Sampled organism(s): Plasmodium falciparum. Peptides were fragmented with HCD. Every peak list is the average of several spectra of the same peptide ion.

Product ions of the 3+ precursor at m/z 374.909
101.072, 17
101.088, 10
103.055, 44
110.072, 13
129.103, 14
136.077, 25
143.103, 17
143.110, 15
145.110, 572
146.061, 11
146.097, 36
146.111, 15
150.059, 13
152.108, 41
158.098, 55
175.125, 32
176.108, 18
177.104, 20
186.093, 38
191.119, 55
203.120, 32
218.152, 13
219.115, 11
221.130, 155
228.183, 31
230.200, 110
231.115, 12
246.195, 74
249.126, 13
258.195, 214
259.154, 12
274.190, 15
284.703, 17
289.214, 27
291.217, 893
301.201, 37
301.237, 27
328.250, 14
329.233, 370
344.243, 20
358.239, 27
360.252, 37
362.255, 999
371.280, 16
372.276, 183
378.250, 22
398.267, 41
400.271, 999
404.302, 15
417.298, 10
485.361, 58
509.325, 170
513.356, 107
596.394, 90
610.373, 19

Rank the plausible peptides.
(+144.10)-IAALTFAK(+144.10)
Certainty: 99%

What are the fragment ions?
whole tag	145.110
y1(2+)	146.111
int. FA-CO	191.119
int. FA	219.115
int. TF-CO	221.130
a1	230.200
int. TF-H2O	231.115
int. TF	249.126
b1	258.195
y1-NH3	274.190
y1	291.217
a2	301.237
b2	329.233
y2-H2O	344.243
y2	362.255
a3	372.276
b3	400.271
a4	485.361
y3	509.325
b4	513.356
b5-H2O	596.394
y4	610.373

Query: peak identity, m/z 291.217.
That peak, m/z 291.217, is y1: the last residue (K), charge 1+.

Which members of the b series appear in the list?
b1, b2, b3 and b4.